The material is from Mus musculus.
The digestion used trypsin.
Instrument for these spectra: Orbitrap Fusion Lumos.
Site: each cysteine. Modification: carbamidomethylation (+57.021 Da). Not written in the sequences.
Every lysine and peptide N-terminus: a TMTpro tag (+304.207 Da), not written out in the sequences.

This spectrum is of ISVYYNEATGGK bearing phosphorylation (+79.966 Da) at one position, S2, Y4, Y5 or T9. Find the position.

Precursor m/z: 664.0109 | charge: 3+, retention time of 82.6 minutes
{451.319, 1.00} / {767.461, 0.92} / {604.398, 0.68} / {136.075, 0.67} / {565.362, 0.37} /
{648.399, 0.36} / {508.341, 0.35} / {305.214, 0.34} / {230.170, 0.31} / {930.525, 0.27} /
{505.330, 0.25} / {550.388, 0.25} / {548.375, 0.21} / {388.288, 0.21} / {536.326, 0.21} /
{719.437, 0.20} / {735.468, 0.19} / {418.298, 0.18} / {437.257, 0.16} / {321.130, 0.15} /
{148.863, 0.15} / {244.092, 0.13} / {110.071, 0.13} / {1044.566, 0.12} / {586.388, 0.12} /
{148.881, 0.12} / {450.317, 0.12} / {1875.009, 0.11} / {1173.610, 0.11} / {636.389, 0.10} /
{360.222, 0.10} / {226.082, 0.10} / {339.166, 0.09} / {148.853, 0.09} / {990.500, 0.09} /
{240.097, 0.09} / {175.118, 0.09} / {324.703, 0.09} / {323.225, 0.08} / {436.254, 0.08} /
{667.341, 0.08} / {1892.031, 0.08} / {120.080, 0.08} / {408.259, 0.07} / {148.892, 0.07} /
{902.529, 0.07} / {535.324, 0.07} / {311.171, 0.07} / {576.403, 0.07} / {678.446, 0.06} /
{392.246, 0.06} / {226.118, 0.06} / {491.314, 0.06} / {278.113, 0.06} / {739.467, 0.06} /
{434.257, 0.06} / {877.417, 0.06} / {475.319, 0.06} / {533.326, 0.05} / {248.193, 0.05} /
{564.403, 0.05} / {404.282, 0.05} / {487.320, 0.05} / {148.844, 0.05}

With the modification at T9, the peptide reads ISVYYNEAT[Phospho]GGK. The fragment evidence, b5 at 930.525, b6 at 1044.566 and b7 at 1173.610, agrees with T9 but not with Y5. Looking at b4 at 767.461, b5 at 930.525 and b6 at 1044.566, the match is with T9, not with Y4. When tested against b3 at 604.398, b4 at 767.461 and b5 at 930.525, the placement at T9 holds and the placement at S2 does not.

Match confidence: confident, 99%
Assignments: imm. Y at 136.075 | NE-H2O internal at 226.082 | NE internal at 244.092 | YN internal at 278.113 | cleaved tag at 305.214 | y4-H3PO4++ at 324.703 | y5-H3PO4++ at 360.222 | b1 at 418.298 | y1 at 451.319 | b2-H2O at 487.320 | y2-NH3 at 491.314 | b2 at 505.330 | y2 at 508.341 | y3 at 565.362 | a3 at 576.403 | b3-H2O at 586.388 | b3 at 604.398 | y4-H3PO4 at 648.399 | y5-H3PO4 at 719.437 | a4 at 739.467 | b4 at 767.461 | a5 at 902.529 | b5 at 930.525 | b6 at 1044.566 | b7 at 1173.610